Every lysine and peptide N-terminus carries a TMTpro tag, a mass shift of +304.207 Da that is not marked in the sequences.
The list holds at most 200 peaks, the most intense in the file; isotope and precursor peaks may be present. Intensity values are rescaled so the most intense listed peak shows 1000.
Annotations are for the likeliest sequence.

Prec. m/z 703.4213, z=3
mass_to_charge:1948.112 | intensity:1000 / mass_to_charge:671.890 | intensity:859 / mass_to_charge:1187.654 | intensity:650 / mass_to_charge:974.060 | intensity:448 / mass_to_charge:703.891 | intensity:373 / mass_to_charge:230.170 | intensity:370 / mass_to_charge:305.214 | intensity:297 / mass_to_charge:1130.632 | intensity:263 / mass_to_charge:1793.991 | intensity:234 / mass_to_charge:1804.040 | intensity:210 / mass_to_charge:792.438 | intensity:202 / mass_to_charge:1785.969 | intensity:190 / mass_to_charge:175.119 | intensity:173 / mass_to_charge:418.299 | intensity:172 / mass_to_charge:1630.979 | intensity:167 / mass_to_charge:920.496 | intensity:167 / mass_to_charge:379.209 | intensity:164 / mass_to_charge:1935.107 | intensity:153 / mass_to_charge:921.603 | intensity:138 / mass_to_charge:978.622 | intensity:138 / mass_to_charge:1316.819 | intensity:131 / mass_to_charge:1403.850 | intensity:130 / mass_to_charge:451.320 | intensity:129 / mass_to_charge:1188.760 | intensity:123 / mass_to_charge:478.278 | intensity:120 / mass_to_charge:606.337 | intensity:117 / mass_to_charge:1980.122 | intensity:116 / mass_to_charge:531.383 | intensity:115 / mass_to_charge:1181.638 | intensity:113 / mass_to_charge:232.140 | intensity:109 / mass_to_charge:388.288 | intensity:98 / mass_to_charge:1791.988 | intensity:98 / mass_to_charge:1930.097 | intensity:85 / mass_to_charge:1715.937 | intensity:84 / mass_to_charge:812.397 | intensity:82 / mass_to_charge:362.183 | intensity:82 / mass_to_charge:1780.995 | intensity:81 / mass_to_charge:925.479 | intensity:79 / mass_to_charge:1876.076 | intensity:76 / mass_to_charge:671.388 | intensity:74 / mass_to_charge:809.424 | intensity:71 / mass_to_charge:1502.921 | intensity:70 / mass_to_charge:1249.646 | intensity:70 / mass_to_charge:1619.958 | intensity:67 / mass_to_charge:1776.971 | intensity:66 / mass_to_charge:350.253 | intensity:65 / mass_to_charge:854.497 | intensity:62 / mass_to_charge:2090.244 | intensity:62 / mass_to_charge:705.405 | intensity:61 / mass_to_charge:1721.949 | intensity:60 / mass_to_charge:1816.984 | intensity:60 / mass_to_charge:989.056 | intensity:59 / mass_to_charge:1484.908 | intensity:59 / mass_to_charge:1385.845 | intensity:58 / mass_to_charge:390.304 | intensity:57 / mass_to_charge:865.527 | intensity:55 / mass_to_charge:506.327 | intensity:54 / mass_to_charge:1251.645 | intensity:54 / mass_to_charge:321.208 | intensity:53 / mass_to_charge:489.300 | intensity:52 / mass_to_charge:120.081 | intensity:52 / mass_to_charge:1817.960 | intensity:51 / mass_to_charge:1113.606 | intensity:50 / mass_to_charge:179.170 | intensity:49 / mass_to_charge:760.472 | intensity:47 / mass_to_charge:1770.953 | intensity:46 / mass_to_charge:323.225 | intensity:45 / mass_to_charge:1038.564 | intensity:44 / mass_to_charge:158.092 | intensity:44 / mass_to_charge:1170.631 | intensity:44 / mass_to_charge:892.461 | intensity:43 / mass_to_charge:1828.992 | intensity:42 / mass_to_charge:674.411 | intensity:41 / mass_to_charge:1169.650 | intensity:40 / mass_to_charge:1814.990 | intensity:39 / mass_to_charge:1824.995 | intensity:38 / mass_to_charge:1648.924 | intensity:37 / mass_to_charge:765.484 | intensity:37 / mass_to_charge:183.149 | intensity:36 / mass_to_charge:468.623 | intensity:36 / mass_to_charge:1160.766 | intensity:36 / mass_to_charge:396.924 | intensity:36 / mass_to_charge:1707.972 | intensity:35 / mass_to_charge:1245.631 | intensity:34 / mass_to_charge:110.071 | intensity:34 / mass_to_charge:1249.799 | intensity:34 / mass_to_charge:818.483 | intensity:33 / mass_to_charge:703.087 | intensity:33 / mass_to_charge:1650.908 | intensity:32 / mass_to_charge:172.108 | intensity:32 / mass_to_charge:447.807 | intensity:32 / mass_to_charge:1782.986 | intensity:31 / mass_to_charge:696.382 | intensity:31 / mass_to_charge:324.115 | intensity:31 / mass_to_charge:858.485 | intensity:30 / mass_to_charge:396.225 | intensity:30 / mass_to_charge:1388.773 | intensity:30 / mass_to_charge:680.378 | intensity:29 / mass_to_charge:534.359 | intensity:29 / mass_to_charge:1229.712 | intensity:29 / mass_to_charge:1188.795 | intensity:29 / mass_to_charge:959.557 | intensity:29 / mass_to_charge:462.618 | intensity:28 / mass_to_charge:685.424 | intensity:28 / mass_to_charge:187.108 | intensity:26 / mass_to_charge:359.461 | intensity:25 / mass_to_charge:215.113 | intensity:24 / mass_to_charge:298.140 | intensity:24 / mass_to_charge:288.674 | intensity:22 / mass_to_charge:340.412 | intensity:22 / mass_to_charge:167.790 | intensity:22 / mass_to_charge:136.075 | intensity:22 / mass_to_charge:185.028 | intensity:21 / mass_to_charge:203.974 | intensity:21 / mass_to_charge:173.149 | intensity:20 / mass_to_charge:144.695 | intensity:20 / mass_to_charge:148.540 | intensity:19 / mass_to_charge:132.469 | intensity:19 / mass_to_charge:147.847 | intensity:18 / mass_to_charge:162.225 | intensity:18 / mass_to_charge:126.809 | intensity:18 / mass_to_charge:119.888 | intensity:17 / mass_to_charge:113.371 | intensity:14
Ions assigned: immonium F = 120.081 | y1-NH3 = 158.092 | y1 = 175.119 | y2-NH3 = 215.113 | y2 = 232.140 | whole tag = 305.214 | y3-NH3 = 362.183 | y3 = 379.209 | internal GPLQ = 396.225 | y4 = 478.278 | b2 = 489.300 | y5 = 606.337 | y6 = 705.405 | y7 = 792.438 | b11^2+ = 865.527 | y8 = 920.496 | b3 = 921.603 | b4 = 978.622 | y10-NH3 = 1113.606 | y10 = 1130.632 | a6 = 1160.766 | y11-H2O = 1169.650 | y11-NH3 = 1170.631 | y11 = 1187.654 | b6 = 1188.760 | b7 = 1316.819 | b8-H2O = 1385.845 | b8 = 1403.850 | b9-H2O = 1484.908 | b9 = 1502.921 | y12 = 1619.958 | b10 = 1630.979
Sequence: PSKGPLQSVQVFGR 99%
Intensity explained: 34%
Taxon: Mus musculus
Precursor neutral mass: 2107.242 Da

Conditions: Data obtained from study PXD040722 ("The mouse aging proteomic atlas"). Material from Mus musculus was analysed. Recorded for this sample: strain: C57BL/6J; genotype: wild type; mixed in run: ages 6, 15, 24 and 30 months. Proteins were cut into peptides with trypsin. Data were collected on Orbitrap Fusion Lumos.